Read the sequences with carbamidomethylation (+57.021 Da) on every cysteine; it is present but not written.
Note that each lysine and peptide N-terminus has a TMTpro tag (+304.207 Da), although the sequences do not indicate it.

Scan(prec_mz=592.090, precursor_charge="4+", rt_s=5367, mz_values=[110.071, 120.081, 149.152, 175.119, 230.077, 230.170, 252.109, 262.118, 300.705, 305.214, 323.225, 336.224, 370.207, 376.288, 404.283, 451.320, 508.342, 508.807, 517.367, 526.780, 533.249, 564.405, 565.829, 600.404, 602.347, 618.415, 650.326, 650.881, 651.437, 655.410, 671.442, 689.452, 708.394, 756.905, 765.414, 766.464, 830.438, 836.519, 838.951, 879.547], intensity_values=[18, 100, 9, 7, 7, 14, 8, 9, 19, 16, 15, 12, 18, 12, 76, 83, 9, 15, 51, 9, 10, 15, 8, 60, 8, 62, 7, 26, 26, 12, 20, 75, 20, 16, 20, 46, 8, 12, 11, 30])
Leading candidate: VITAFNDGLNHLDSLK
Confidence: very high
Calculated mass: 2364.3298 Da
Intensity explained: 85%
Bond coverage: 14 of 15
Measured neutral mass: 2364.331 Da
Residues the ladder does not order: G8-L9
Annotated peaks: Imm-F (120.081) | y_1 (451.320) | b_1 (404.283) | b_4 (689.452) | b_3 (618.415) | b_3-H2O (600.404) | b_2 (517.367) | y_4 (766.464) | y_5 (879.547) | y_9^2+ (650.881) | y_3 (651.437) | y_10^2+ (708.394) | y_11^2+ (765.414) | b_4-H2O (671.442) | Imm-H (110.071) | y_11-NH3^2+ (756.905) | whole tag (305.214) | y_6^2+ (508.807) | y_2 (564.405) | a_1 (376.288) | b_5 (836.519) | y_12^2+ (838.951) | internal FN (262.118) | internal NH (252.109) | y_12-NH3^2+ (830.438) | y_7^2+ (565.829) | internal ND (230.077)

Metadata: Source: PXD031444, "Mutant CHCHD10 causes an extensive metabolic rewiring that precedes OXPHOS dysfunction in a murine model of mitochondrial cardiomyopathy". Sample from Mus musculus. The peptides come from proteins digested with trypsin. Fragmentation: HCD; instrument: Orbitrap Fusion Lumos.